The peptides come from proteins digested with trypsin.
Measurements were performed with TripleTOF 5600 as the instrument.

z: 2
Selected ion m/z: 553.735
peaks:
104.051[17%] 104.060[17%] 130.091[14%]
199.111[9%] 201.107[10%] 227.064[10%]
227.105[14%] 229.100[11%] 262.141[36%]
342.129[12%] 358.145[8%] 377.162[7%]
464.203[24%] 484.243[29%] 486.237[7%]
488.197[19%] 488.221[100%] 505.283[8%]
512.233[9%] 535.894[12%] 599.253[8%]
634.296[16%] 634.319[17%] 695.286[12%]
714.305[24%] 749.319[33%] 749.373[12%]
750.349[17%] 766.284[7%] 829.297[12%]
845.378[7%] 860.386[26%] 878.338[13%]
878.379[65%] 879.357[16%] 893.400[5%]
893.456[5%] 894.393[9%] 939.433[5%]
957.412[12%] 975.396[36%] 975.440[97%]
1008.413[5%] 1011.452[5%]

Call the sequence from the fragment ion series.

The precursor appears at m/z 553.735 with charge 2+; its neutral mass is 1105.455 Da.

y series from the C-terminal end, starting value H2O + H+ (19.018):
y2 262.141: +243.123 = perhaps D + K, or R + S (order unknown)
y3 377.162: +115.021 = D
y4 464.203: +87.041 = S
y6 634.296: +170.093 = perhaps A + V, or G + L/I (order unknown)
y7 749.319: +115.023 = D
y8 878.379: +129.060 = E
y9 975.440: +97.061 = P
Final y -> MH+: 131.02 = M

b ions read from the N-terminal end; the starting point is a proton (1.007):
b2 229.100: +228.093 = perhaps D + L/I, or E + V, or M + P, or N + N (order unknown)
b3 358.145: +129.045 = E

Result: MPED<170.093>SD<243.123>, incomplete where a mass is shown.

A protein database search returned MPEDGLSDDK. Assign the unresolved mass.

GL accounts for the 170.093 gap (calc. 170.106).
DK accounts for the 243.123 gap (calc. 243.122).
Whole peptide: calculated 1105.460 Da, measured 1105.455.

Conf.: 99%
Ion assignments: y2 = 262.141; y3 = 377.162; y4 = 464.203; y6 = 634.296; y7 = 749.319; y8 = 878.379; y9 = 975.440; y9^2 = 488.221; b2 = 229.100; b3 = 358.145; y9-H2O = 957.412; a2 = 201.107; PE internal = 227.105; PED internal = 342.129; imm(M) = 104.051